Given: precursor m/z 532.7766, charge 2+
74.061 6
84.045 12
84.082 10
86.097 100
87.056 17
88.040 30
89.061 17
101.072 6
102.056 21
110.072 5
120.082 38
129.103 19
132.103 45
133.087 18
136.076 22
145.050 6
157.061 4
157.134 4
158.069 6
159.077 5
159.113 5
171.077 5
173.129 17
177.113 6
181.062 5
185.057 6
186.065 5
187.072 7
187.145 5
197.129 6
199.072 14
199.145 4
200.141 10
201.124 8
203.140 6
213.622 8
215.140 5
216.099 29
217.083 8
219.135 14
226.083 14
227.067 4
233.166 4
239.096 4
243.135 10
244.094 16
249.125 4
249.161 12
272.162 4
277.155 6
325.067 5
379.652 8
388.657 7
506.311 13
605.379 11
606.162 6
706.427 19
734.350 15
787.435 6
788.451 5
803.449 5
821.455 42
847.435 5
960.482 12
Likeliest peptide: NEDTVRFAL (confident)
Calculated mass: 1063.5298 Da; Cleavages seen: 6 of 8; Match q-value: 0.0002; Species: Homo sapiens; Observed mass: 1063.539 Da; Order not fixed by the main ion series: N1-E2, R6-F7
Matched peaks: 132.103: y1 | 203.140: y2 | 506.311: y4 | 605.379: y5 | 706.427: y6 | 821.455: y7 | 244.094: b2 | 803.449: y7-H2O | 226.083: b2-H2O | 227.067: b2-NH3 | 87.056: a1 | 216.099: a2 | 173.129: internal TV-CO | 199.072: internal DT-H2O | 201.124: internal TV | 217.083: internal DT | 74.061: T immonium | 84.045: E-H2O immonium | 86.097: L/I immonium | 88.040: D immonium | 102.056: E immonium | 120.082: F immonium

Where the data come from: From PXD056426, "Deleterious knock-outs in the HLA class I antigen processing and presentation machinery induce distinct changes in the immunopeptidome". Species sampled: Homo sapiens. Sample details: strain: HAP1; material: cultured cells; extract: HLA class I immunopeptides (W6/32 immunoprecipitation). Peptides analyzed as is, no protease digest. Measured on Q Exactive HF (HCD).